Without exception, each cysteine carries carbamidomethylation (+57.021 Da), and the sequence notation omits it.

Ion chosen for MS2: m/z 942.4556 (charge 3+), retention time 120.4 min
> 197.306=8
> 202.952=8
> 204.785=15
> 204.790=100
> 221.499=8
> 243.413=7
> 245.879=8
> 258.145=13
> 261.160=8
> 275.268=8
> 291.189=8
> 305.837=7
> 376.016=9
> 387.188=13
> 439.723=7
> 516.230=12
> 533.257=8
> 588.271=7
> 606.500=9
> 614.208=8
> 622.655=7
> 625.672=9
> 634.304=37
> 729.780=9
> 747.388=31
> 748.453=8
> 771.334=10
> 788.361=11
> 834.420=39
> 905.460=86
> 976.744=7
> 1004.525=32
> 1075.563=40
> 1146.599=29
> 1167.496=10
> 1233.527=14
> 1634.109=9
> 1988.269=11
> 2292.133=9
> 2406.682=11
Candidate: LDINQGM[+15.9949]LGDCWFLAAVASLTQEEK (prob. 0.90)
Molecular formula: C123H193N31O41S2
Theoretical neutral mass: 2824.3412 Da
Precursor mass error: +1.3 ppm
Share of listed intensity explained: 56%
Backbone bonds with an ion: 10 of 24
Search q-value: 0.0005
Precursor neutral mass: 2824.345 Da
Residues whose order the peaks leave open: L1-M7, L8-C11, W12-L14, Q22-K25
Assigned peaks:
y2-H2O+: 258.145
int FL: 261.160
y3-H2O+: 387.188
y4-NH3+: 516.230
y4+: 533.257
y5+: 634.304
y6+: 747.388
b7-NH3+: 771.334
b7+: 788.361
y7+: 834.420
y8+: 905.460
y9+: 1004.525
y10+: 1075.563
y11+: 1146.599
b11+: 1233.527

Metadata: Proteins were cut into peptides with trypsin. Mass spectrometer: Q Exactive.